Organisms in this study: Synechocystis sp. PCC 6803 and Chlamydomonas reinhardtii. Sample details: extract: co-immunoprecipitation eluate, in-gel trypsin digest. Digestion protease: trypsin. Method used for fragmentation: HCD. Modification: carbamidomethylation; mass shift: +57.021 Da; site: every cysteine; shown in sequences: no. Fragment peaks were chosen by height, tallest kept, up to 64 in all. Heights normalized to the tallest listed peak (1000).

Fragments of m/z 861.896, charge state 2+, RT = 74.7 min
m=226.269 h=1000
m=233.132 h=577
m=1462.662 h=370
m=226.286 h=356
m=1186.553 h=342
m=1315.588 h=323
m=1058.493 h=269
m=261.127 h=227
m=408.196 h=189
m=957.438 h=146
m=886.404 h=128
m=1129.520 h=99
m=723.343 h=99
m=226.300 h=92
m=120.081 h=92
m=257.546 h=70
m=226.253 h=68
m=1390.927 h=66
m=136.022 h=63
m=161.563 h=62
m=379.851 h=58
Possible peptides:
* M[Oxidation]IFEGATAYCTLSSR	0.99
Elemental formula: C73H115N19O25S2 | Calculated monoisotopic mass: 1721.7753 Da | Share of listed intensity explained: 61% | Backbone bonds with an ion: 8 of 14 | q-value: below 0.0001 | Taxon: Chlamydomonas reinhardtii | Neutral mass: 1721.777 Da | Order not shown by the fragments: M1-I2, C10-R15
Assigned peaks:
m=226.269 h=1000 (none)
m=233.132 h=577 (a2)
m=1462.662 h=370 (y13)
m=226.286 h=356 (none)
m=1186.553 h=342 (y11)
m=1315.588 h=323 (y12)
m=1058.493 h=269 (y9)
m=261.127 h=227 (b2)
m=408.196 h=189 (b3)
m=957.438 h=146 (y8)
m=886.404 h=128 (y7)
m=1129.520 h=99 (y10)
m=723.343 h=99 (y6)
m=226.300 h=92 (none)
m=120.081 h=92 (Imm-F)
m=257.546 h=70 (none)
m=226.253 h=68 (none)
m=1390.927 h=66 (none)
m=136.022 h=63 (none)
m=161.563 h=62 (none)
m=379.851 h=58 (none)